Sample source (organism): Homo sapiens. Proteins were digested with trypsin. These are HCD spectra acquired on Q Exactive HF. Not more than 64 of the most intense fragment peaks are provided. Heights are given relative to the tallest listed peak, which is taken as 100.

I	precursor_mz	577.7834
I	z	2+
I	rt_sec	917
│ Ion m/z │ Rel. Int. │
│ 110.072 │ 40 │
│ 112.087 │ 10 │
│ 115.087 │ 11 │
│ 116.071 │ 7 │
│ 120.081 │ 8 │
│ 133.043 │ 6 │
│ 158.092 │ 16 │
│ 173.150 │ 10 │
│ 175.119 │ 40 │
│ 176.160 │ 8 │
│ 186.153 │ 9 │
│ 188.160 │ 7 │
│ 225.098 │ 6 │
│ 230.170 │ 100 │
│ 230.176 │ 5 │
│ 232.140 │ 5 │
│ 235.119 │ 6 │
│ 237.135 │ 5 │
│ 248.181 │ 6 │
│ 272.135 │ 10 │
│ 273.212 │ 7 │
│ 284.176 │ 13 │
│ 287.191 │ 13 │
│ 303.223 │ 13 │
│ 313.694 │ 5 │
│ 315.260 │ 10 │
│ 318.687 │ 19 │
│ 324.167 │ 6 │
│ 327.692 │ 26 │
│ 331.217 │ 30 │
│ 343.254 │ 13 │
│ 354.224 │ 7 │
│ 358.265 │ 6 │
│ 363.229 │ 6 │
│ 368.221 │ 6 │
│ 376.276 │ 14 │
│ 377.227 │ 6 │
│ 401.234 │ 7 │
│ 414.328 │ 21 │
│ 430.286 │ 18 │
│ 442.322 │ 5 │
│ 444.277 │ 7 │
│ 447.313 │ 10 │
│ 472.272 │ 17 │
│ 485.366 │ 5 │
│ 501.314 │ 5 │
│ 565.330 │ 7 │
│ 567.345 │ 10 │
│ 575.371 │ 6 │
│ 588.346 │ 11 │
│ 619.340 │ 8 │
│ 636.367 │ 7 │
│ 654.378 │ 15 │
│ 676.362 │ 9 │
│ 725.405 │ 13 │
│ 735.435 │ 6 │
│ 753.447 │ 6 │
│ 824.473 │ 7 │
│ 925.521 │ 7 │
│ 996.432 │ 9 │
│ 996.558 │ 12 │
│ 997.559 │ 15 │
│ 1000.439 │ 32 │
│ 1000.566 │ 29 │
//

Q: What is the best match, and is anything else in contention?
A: [+229.1629]-GNAFGSC[+57.0215]GR
Reliability: 0.99

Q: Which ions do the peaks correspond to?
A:
112.087 → immonium R-NH3
120.081 → immonium F
133.043 → immonium C(cam)
158.092 → y1-NH3
175.119 → y1
230.170 → intact tag
232.140 → y2
287.191 → b1
401.234 → b2
444.277 → a3
472.272 → b3
619.340 → b4
676.362 → b5

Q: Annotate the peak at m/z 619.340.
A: The peak at m/z 619.340 is b4: the first 4 residues (GNAF), charge 1+.

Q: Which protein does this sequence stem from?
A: Disintegrin and metalloproteinase domain-containing protein 15 (ADAM15, Q13444), residues 554 to 562.

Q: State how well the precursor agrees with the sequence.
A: With a calculated m/z of 577.7823, the error comes to +1.8 ppm.

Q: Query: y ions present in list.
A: y1 and y2.